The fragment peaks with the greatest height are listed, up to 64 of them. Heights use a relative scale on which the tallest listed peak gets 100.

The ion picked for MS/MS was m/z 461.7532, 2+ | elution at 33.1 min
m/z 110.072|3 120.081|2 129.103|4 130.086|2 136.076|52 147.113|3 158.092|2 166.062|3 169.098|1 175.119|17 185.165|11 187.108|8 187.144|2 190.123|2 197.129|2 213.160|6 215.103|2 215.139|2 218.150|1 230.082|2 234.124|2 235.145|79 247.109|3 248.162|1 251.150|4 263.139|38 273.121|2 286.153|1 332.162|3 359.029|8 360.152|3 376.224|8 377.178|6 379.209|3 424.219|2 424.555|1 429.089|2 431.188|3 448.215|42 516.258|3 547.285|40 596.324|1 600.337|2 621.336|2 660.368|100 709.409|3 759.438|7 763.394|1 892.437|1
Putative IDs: {"YVLVASDR": 0.99}
Modified residues: none; Molecular formula: C41H67N11O13; Error: -0.1 ppm; Explained intensity: 83%; Bond coverage: 6 of 7; Protein match: Proteasome subunit beta type-2 (PSMB2, P49721); Residues: 12-19; Species: Homo sapiens; Observed mass: 921.492 Da; Order not fixed by the main ion series: S6-D7
Peak identities:
m/z 110.072|3(n/a) 120.081|2(n/a) 129.103|4(n/a) 130.086|2(n/a) 136.076|52(imm Y) 147.113|3(n/a) 158.092|2(y(1)-NH3) 166.062|3(n/a) 169.098|1(n/a) 175.119|17(y(1)) 185.165|11(internal VL-CO) 187.108|8(n/a) 187.144|2(n/a) 190.123|2(n/a) 197.129|2(n/a) 213.160|6(internal VL) 215.103|2(n/a) 215.139|2(n/a) 218.150|1(n/a) 230.082|2(n/a) 234.124|2(n/a) 235.145|79(a(2)) 247.109|3(n/a) 248.162|1(n/a) 251.150|4(n/a) 263.139|38(b(2)) 273.121|2(y(2)-NH3) 286.153|1(n/a) 332.162|3(n/a) 359.029|8(n/a) 360.152|3(y(3)-NH3) 376.224|8(b(3)) 377.178|6(y(3)) 379.209|3(n/a) 424.219|2(n/a) 424.555|1(n/a) 429.089|2(n/a) 431.188|3(y(4)-NH3) 448.215|42(y(4)) 516.258|3(n/a) 547.285|40(y(5)) 596.324|1(n/a) 600.337|2(n/a) 621.336|2(n/a) 660.368|100(y(6)) 709.409|3(n/a) 759.438|7(y(7)) 763.394|1(n/a) 892.437|1(n/a)

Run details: The sample is from Homo sapiens. Fragmentation technique: HCD.